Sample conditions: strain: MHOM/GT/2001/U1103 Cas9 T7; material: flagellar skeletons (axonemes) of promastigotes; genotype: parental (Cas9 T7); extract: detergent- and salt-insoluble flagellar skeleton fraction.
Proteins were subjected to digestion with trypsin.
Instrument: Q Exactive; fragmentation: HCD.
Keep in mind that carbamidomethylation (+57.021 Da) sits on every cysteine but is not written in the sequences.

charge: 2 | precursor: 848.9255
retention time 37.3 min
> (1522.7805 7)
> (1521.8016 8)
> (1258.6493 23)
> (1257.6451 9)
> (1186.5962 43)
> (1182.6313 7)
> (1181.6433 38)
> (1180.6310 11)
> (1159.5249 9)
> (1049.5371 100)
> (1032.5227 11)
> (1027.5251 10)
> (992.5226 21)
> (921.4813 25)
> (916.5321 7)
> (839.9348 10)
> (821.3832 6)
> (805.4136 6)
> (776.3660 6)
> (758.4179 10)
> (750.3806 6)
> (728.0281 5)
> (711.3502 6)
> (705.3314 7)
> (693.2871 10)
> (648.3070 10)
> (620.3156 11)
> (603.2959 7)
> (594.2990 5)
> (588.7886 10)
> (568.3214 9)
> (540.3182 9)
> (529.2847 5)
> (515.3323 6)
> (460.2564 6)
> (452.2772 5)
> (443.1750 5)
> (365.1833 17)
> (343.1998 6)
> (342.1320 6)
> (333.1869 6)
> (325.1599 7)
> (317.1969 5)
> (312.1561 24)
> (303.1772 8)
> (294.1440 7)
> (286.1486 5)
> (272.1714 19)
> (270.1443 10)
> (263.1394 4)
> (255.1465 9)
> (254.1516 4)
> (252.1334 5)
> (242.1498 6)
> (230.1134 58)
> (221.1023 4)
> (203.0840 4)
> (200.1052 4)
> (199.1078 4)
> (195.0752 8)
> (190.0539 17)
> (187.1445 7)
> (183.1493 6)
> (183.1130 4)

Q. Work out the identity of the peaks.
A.
m/z 303.1772: y2
m/z 515.3323: y4
m/z 758.4179: y6
m/z 921.4813: y7
m/z 992.5226: y8
m/z 1049.5371: y9
m/z 1186.5962: y10
m/z 312.1561: b3
m/z 648.3070: b6
m/z 705.3314: b7
m/z 776.3660: b8
m/z 286.1486: y2-NH3
m/z 1032.5227: y9-NH3
m/z 294.1440: b3-H2O
m/z 365.1833: b4-H2O
m/z 183.1130: a2
m/z 620.3156: a6

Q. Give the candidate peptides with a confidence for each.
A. [-17.0265]-QVTAQHGAYNEIVQR
Posterior probability: 99%

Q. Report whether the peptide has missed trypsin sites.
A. No, none.

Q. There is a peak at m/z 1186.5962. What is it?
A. Peak m/z 1186.5962 -> y10: the last 10 residues (HGAYNEIVQR), charge 1+.

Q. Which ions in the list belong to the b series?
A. b3, b6, b7 and b8.

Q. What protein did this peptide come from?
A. Uncharacterized protein (LMXM_36_6130, E9AU48), residues 128 to 142.